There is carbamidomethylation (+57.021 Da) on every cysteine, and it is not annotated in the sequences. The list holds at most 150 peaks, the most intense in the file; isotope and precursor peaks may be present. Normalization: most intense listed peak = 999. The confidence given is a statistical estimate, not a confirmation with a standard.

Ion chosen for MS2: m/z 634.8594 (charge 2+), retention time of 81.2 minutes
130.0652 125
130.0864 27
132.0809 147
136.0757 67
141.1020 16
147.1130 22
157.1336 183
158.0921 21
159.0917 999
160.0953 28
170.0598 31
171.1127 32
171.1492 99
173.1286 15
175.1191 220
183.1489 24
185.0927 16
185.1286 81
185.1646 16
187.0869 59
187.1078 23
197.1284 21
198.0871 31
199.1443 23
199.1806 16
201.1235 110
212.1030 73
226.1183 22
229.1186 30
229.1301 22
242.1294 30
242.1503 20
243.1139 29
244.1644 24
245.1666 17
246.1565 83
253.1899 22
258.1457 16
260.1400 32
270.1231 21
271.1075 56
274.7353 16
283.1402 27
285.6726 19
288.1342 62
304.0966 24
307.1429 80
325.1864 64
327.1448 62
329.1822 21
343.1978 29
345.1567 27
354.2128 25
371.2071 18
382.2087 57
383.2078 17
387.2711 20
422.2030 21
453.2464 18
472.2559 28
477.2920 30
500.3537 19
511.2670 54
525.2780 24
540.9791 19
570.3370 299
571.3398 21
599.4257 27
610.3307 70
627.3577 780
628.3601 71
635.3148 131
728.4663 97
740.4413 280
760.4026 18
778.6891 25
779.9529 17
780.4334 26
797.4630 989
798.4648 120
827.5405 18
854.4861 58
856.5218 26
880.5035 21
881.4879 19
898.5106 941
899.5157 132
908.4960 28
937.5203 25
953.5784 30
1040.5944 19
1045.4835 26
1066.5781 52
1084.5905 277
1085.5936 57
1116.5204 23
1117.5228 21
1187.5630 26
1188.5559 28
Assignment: ALWTGLGPNIAR
Assignment confidence: 50%
Other possibilities: ALWTGIGPNIAR (confidence 50%)
These differ only by I and L, which have the same mass.
Labelled peaks (best match):
157.1336 → a2
158.0921 → y1-NH3
159.0917 → imm(W)
160.0953 → imm(W) isotope
171.1127 → int(GL)
175.1191 → y1
185.1286 → b2
212.1030 → int(PN)
229.1301 → y2-NH3
246.1565 → y2
260.1400 → int(WT-CO)
270.1231 → int(WT-H2O)
288.1342 → int(WT)
325.1864 → int(PNI)
327.1448 → int(WTG-H2O)
329.1822 → int(TGLG)
345.1567 → int(WTG)
371.2071 → b3
382.2087 → int(LGPN)
472.2559 → b4
511.2670 → b5-H2O
570.3370 → y5
571.3398 → y5 isotope
610.3307 → y6-NH3
627.3577 → y6
628.3601 → y6 isotope
740.4413 → y7
780.4334 → y8-NH3
797.4630 → y8
798.4648 → y8 isotope
880.5035 → y9-H2O
881.4879 → y9-NH3
898.5106 → y9
899.5157 → y9 isotope
1066.5781 → y10-H2O
1084.5905 → y10
1085.5936 → y10 isotope

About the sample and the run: The material is from Cajanus cajan. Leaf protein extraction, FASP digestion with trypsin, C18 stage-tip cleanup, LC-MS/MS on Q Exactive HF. Sample conditions: material: leaf. The protease here was trypsin. Acquired on Q Exactive HF.